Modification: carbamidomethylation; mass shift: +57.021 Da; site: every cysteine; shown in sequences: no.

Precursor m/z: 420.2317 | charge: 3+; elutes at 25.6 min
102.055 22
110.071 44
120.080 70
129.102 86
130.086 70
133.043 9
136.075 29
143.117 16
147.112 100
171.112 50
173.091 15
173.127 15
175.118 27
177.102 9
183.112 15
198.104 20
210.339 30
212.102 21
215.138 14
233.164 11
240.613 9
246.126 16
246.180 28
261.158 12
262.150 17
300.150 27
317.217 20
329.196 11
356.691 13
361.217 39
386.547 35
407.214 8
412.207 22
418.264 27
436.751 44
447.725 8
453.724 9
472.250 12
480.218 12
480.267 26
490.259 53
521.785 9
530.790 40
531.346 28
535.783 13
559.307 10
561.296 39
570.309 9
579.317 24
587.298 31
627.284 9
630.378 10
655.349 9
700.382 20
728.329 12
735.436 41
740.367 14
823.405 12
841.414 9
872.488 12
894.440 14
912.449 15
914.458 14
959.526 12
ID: TPTSHGFLTAVK (0.99)
Modified residues: none
Monoisotopic mass: 1257.6717 Da
Mass error: +1.2 ppm
Explained intensity: 59%
Bond coverage: 10 of 11
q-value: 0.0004
Protein: Uncharacterized protein LOC116294986 (LOC116294986, A0A6P8HTI4)
Residues: 51-62
Peptide ends: one end was not made by the enzyme
Peak annotations: 147.11 = y1+ | 246.18 = y2+ | 317.22 = y3+ | 418.26 = y4+ | 531.35 = y5+ | 735.44 = y7+ | 872.49 = y8+ | 436.75 = y8++ | 959.53 = y9+ | 480.27 = y9++ | 530.79 = y10++ | 579.32 = y11++ | 386.55 = y11+++ | 728.33 = b7+ | 841.41 = b8+ | 129.10 = y1-H2O+ | 130.09 = y1-NH3+ | 521.79 = y10-H2O++ | 570.31 = y11-H2O++ | 823.41 = b8-H2O+ | 412.21 = b8-H2O++ | 171.11 = a2+ | 173.09 = internal TA | 215.14 = internal LT | 233.16 = internal FL-CO | 261.16 = internal FL | 480.22 = internal PTSHG | 627.28 = internal PTSHGF | 110.07 = H immonium | 120.08 = F immonium

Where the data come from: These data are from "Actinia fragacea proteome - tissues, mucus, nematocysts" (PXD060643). In terms of species, the sample is from Actinia fragacea. Conditions of this sample: extract: SDT buffer protein extract, trypsin digest. Digestion of the proteins employed trypsin. Run on Q Exactive HF.